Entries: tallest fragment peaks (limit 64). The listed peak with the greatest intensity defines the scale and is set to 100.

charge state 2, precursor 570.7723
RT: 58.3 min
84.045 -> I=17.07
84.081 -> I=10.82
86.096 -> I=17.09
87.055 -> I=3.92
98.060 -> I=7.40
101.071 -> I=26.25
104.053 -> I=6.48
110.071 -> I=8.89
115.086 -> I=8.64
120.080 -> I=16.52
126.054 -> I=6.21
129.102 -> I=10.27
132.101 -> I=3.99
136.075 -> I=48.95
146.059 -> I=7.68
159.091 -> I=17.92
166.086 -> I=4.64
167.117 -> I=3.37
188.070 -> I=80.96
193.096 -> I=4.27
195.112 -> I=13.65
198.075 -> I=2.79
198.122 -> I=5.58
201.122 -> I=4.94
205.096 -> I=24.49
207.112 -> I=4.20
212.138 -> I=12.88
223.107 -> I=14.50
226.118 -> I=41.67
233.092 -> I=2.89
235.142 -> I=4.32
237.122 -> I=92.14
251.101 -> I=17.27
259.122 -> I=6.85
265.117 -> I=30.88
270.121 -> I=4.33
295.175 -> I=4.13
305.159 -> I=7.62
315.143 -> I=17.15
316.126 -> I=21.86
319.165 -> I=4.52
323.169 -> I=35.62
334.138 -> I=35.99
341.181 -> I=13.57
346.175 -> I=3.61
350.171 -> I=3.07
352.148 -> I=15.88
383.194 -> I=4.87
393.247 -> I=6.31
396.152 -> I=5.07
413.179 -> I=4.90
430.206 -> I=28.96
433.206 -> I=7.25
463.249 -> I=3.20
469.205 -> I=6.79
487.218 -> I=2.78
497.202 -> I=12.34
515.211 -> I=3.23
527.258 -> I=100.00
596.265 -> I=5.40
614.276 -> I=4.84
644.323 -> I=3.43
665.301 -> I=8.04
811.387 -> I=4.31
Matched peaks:
84.045 → imm Q-NH3
101.071 → imm Q
136.075 → imm Y
159.091 → imm W
167.117 → int PP-CO
195.112 → int PP
198.122 → int PQ-CO
205.096 → y1
223.107 → int YS-CO
226.118 → int PQ
233.092 → int YS-H2O
237.122 → a2
251.101 → int YS
265.117 → b2
315.143 → y2-H2O
316.126 → y2-NH3
323.169 → int PPQ
334.138 → b3-H2O
350.171 → int SYV
352.148 → b3
413.179 → y3-NH3
430.206 → y3
487.218 → a4
497.202 → b4-H2O
515.211 → b4
527.258 → y4
596.265 → b5-H2O
614.276 → b5
Candidate: TYSYVPPQW
How sure: almost certain
PTMs: none
Monoisotopic mass: 1139.5288 Da
Matched intensity: 67%
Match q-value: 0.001
Organism: Homo sapiens
Residues whose order the peaks leave open: T1-Y2, P7-Q8

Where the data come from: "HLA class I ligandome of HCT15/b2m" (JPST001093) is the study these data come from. Material from Homo sapiens was analysed. Protease digestion: not performed. Measurements were performed with Q Exactive as the instrument.